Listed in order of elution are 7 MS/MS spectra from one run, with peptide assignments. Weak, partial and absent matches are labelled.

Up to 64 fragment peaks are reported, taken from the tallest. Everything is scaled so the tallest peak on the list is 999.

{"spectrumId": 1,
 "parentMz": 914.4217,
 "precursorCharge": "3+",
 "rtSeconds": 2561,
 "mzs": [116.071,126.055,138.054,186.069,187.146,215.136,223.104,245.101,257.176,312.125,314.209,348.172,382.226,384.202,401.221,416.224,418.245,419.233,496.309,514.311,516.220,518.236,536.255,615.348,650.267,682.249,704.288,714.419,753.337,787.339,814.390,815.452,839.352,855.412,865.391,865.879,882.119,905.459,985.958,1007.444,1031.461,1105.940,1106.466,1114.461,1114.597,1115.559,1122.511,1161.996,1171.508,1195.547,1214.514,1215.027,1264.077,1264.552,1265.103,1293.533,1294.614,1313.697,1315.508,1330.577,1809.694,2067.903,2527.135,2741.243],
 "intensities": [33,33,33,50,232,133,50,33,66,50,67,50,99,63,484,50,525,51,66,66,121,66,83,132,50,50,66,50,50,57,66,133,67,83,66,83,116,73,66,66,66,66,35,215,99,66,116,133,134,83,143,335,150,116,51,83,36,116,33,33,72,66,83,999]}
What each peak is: 401.221 y3, 615.348 y5, 714.419 y6, 815.452 y7, 855.412 y15++, 2067.903 y18, 1214.514 y21++, 2527.135 y22, 1264.077 y22++, 215.136 b2, 314.209 b3, 1114.461 b20++, 1264.552 y11-NH3, 1105.940 y19-NH3++, 496.309 b5-H2O, 1161.996 b21-H2O++, 187.146 a2, 2741.243 parent
Candidates, best first:
1. TIVSLC[+57.0215]NEDSNARS[+79.9663]PSDTVTIPER (75%)
2. TIVSLC[+57.0215]NEDS[+79.9663]NARSPSDTVTIPER (10%)
3. TIVSLC[+57.0215]NEDSNARSPS[+79.9663]DTVTIPER (5%)
Observed mass: 2740.243 Da

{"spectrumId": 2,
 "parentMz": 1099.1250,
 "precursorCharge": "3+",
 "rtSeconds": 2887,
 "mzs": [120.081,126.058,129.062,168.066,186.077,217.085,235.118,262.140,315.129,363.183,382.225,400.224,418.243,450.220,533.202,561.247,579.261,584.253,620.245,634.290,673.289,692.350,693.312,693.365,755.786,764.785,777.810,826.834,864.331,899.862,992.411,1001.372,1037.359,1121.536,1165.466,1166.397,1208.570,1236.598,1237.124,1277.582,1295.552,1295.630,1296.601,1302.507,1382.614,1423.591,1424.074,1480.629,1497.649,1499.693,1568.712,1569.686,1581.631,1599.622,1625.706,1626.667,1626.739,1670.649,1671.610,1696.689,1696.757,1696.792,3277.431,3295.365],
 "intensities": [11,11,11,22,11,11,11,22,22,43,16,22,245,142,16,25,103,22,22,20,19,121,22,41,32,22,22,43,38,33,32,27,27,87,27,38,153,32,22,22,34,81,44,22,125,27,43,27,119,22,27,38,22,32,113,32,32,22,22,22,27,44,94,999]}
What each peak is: 262.140 y2, 363.183 y3, 450.220 y4, 579.261 y5, 692.350 y6, 1121.536 y10, 1208.570 y11, 1382.614 y13, 1497.649 y14, 1568.712 y15, 1625.706 y16, 1696.757 y17, 1037.359 b8, 764.785 b13++, 1599.622 b14, 1670.649 b15, 864.331 b16++, 899.862 b17++, 1302.507 b25++, 1423.591 b27++, 561.247 y5-H2O, 1277.582 y12-H2O, 1480.629 y14-NH3, 533.202 b5-H2O, 755.786 b13-H2O++, 826.834 b15-H2O++, 3295.365 parent, 315.129 int(AGAD), 120.081 imm F
Candidates, best first:
1. SM[+15.9949]QSTKY[+79.9663]DGAFDTAAGADSSSSNDILESTDK (70%)
2. SM[+15.9949]QST[+79.9663]KYDGAFDTAAGADSSSSNDILESTDK (5%)
3. SM[+15.9949]QS[+79.9663]TKYDGAFDTAAGADSSSSNDILESTDK (5%)
4. S[+79.9663]M[+15.9949]QSTKYDGAFDTAAGADSSSSNDILESTDK (5%)
Observed mass: 3294.353 Da

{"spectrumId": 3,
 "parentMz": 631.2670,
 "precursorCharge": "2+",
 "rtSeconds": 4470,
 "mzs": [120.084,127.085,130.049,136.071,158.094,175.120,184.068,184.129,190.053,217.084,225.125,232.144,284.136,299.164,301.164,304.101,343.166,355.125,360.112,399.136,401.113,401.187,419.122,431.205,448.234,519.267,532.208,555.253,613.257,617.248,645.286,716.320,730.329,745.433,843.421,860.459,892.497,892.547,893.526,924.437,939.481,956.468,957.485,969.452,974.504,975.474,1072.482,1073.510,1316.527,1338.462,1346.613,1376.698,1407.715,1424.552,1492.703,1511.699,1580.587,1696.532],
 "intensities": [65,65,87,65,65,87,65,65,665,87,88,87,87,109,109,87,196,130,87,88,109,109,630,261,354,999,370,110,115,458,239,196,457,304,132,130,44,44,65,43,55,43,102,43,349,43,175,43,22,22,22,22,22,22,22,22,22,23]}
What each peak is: 175.120 y1, 232.144 y2, 399.136 y3, 617.248 y5, 730.329 y6, 843.421 y7, 1072.482 y9, 190.053 b1, 304.101 b2, 419.122 b3, 532.208 b4, 645.286 b5, 716.320 b6, 158.094 y1-NH3, 301.164 y3-H3PO4, 448.234 y4-H3PO4, 519.267 y5-H3PO4, 745.433 y7-H3PO4, 860.459 y8-H3PO4, 974.504 y9-H3PO4, 355.125 b3-CH4SO, 401.113 b3-H2O
Candidates, best first:
1. [+42.0106]-M[+15.9949]NDLLAFS[+79.9663]GR (99%)
Monoisotopic mass: 1260.5210 Da
Mass error: -1.2 ppm
Observed mass: 1260.519 Da

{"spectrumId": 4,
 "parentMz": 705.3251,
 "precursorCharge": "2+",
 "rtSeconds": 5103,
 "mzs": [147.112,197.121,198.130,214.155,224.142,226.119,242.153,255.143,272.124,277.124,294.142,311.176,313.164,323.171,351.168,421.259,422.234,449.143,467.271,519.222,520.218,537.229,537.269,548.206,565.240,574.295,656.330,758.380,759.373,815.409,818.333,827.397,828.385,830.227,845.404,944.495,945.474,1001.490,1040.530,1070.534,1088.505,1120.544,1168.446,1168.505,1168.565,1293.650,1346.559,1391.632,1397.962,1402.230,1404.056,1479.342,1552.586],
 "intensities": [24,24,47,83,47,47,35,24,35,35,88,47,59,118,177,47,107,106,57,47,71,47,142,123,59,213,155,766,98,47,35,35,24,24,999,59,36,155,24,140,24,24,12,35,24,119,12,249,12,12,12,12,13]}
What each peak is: 574.295 y5, 758.380 y7, 845.404 y8, 944.495 y9, 1001.490 y10, 1168.505 y11, 242.153 b2, 565.240 b5, 827.397 y8-H2O, 828.385 y8-NH3, 1070.534 y11-H3PO4, 224.142 b2-H2O, 311.176 b3-H3PO4, 449.143 b4-NH3, 548.206 b5-NH3, 818.333 b8-H2O, 214.155 a2, 656.330 parent-H3PO4++, 226.119 int(PQ), 272.124 int(SPS)
Candidates, best first:
1. QLS[+79.9663]GVSPSPQSSR (99%)
Monoisotopic mass: 1408.6348 Da
Mass error: +0.6 ppm
Observed mass: 1408.636 Da

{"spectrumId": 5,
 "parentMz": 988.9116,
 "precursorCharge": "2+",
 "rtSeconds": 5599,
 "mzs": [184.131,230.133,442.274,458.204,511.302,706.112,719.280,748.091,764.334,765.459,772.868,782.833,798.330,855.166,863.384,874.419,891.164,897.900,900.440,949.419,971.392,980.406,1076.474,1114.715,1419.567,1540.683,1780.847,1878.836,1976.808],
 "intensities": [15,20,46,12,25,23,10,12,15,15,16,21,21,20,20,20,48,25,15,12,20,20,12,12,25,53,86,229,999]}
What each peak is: 442.274 y4, 511.302 y5-H3PO4, 719.280 b13-H3PO4++, 980.406 parent-NH3++, 1976.808 parent
Candidates, best first:
1. AS[+79.9663]LYEAEHDGSKS[+79.9663]PVAR (25%)
2. ASLYEAEHDGS[+79.9663]KS[+79.9663]PVAR (20%)
3. ASLY[+79.9663]EAEHDGSKS[+79.9663]PVAR (10%)
Observed mass: 1975.809 Da

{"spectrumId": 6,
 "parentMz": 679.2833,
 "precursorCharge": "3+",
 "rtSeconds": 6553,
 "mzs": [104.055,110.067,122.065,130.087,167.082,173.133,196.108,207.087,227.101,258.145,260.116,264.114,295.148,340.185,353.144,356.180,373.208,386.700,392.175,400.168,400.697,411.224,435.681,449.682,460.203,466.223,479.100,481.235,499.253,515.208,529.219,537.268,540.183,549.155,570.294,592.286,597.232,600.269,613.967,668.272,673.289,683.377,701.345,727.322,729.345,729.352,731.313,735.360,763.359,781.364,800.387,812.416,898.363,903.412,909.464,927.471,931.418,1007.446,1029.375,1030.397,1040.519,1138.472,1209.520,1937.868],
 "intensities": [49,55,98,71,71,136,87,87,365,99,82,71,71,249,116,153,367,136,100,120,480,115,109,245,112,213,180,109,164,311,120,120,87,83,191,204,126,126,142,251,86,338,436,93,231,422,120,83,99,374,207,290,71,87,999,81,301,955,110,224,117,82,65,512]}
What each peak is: 373.208 y3, 597.232 y5, 668.272 y6, 781.364 y7, 1007.446 y9, 1138.472 y10, 1209.520 y11, 898.363 b8, 449.682 b8++, 515.208 b9++, 130.087 y1-NH3, 258.145 y2-H2O, 356.180 y3-NH3, 499.253 y5-H3PO4, 570.294 y6-H3PO4, 683.377 y7-H3PO4, 812.416 y8-H3PO4, 909.464 y9-H3PO4, 1040.519 y10-H3PO4, 592.286 b6-H3PO4, 729.345 b7-H3PO4, 800.387 b8-H3PO4, 400.697 b8-H3PO4++, 931.418 b9-H3PO4, 673.289 parent-H2O+++, 227.101 int(PE), 411.224 int(PELA), 104.055 imm M
Candidates, best first:
1. T[+79.9663]VSHGQHAMPELAGS[+79.9663]PEK (55%)
2. TVS[+79.9663]HGQHAMPELAGS[+79.9663]PEK (45%)
Observed mass: 2034.828 Da

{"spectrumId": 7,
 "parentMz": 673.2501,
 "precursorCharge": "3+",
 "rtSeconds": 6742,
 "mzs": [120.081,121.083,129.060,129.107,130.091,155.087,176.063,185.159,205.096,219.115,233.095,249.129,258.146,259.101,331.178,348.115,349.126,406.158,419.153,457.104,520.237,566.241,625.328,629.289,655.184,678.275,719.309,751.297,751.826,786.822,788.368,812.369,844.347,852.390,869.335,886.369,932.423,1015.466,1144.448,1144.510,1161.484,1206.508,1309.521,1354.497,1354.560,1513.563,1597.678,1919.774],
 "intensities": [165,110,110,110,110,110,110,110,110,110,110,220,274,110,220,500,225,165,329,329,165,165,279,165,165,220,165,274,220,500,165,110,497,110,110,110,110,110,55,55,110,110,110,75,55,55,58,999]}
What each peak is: 852.390 y7, 1354.560 y11, 751.297 y12++, 786.822 y13++, 844.347 y14++, 258.146 y2-H2O, 719.309 y12-CH4SO++, 233.095 b2-H3PO4, 348.115 b3-H3PO4, 419.153 b4-H3PO4, 120.081 imm F
Candidates, best first:
1. S[+79.9663]YDAFEEEDM[+15.9949]RGSEEK (90%)
Monoisotopic mass: 2016.7296 Da
Mass error: -0.6 ppm
Observed mass: 2016.728 Da

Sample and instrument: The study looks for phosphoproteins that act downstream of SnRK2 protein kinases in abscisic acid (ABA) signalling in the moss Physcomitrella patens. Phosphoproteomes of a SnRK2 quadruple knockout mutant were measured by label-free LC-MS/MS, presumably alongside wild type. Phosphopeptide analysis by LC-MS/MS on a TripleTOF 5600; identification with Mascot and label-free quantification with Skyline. Sample details: organism: Physcomitrella patens. enzyme=trypsin. Spectra were acquired on TripleTOF 5600.